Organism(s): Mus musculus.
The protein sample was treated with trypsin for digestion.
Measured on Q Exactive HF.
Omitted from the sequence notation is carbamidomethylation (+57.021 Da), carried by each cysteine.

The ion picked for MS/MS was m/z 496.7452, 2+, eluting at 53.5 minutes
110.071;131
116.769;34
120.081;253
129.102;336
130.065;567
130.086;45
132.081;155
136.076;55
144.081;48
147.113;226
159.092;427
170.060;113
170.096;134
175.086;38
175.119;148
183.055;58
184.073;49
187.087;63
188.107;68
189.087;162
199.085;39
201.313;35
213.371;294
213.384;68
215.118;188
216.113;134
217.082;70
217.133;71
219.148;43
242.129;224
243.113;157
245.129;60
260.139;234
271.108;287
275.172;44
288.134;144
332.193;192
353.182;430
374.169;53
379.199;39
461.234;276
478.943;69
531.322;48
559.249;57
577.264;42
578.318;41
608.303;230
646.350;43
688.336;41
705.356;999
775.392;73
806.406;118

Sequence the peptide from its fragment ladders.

The precursor at m/z 496.7452, charge 2+, has a neutral mass of 991.476 Da.

y ions read from the C-terminal end; the starting point is water plus a proton (19.018):
y1 147.113: +128.095 = K
y2 275.172: +128.059 = Q
y3 332.193: +57.021 = G
y4 461.234: +129.041 = E
y5 608.303: +147.069 = F
y6 705.356: +97.053 = P
y7 806.406: +101.050 = T
Whole peptide (MH+) minus the last y ion: 186.08 = W

The peptide matched here is WTPFEGQK; its mass is calculated as 991.476 Da.

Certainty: 0.99
Peak annotations: y1 at 147.113; y2 at 275.172; y3 at 332.193; y4 at 461.234; y5 at 608.303; y6 at 705.356; y6 2+ at 353.182; y7 at 806.406; b2 at 288.134; y1-H2O at 129.102; y1-NH3 at 130.086; a2 at 260.139; PF-CO internal at 217.133; PF internal at 245.129; PFE internal at 374.169; PFEGQ internal at 559.249; immonium F at 120.081; immonium W at 159.092